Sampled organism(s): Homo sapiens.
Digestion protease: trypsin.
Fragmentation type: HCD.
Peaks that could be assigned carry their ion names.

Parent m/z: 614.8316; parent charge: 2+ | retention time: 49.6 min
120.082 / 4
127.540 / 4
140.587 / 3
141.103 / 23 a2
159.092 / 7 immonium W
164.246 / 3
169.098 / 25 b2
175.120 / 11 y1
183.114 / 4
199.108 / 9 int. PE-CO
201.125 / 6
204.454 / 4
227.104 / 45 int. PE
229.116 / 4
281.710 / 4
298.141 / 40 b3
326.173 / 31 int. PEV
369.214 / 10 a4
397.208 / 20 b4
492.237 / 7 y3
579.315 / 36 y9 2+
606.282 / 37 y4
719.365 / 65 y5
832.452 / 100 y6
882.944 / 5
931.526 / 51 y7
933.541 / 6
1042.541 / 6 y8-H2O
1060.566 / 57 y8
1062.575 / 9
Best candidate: APEVILNWMR, almost certain, 99%
Formula: C56H89N15O14S | Precursor error: +4.3 ppm | Taxon: Homo sapiens | Observed mass: 1227.649 Da